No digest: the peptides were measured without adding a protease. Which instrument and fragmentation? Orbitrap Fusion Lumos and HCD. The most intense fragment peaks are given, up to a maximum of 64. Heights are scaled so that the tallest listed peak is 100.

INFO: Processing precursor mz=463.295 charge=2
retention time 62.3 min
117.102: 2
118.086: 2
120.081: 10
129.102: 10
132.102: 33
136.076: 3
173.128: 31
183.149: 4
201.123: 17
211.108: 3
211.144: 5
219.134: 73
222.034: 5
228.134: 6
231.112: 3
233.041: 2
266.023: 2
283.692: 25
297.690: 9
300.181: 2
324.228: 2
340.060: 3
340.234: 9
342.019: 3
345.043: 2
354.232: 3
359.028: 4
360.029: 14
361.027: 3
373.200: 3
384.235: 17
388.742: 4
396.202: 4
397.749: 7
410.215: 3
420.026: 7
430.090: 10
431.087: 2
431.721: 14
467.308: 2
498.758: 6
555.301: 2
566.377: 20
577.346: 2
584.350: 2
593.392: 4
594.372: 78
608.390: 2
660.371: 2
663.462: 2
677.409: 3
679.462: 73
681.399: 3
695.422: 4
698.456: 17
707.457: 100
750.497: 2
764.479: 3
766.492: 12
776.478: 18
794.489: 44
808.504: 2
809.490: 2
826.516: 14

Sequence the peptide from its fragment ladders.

The precursor m/z of 463.295 at charge 2+ translates to a neutral mass of 924.575 Da.

y series from the C-terminal end, starting value H2O + H+ (19.018):
y1 132.102: +113.084 = L/I
y2 219.134: +87.032 = S
y ion 698.456: +479.322 = an unread stretch
y ion 826.516: +128.060 = Q
MH+ minus the last y ion: 99.07 = V

With a proton (1.007) as the starting point, the b ladder from the N-terminus reads:
b2 228.134: +227.127 = maybe A + R, or L/I + N, or Q + V; order not shown
b3 384.235: +156.101 = R
b5 594.372: +210.137 = maybe L/I + P; order not shown
b6 707.457: +113.085 = L/I
b7 794.489: +87.032 = S
The gap from the last b ion to the whole peptide (MH+, less water) is 113.08, which corresponds to L/I

Together the steps give VQR{210.137}LSL, with each open stretch written as its mass. Mass does not tell L from I, so L stands for either.

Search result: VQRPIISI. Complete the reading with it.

210.137 Da is PI, whose residues add up to 210.137.
Its calculated mass is 924.576 Da, and the precursor gives 924.575.

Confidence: 99%
Marked peaks: 132.102 is y1; 219.134 is y2; 698.456 is y6; 826.516 is y7; 228.134 is b2; 384.235 is b3; 594.372 is b5; 297.690 is b5^2; 707.457 is b6; 354.232 is b6^2; 794.489 is b7; 397.749 is b7^2; 201.123 is y2-H2O; 808.504 is y7-H2O; 809.490 is y7-NH3; 211.108 is b2-NH3; 577.346 is b5-NH3; 776.478 is b7-H2O; 388.742 is b7-H2O^2; 566.377 is a5; 679.462 is a6; 766.492 is a7; 183.149 is internal-PI-CO; 211.144 is internal-PI; 324.228 is internal-PII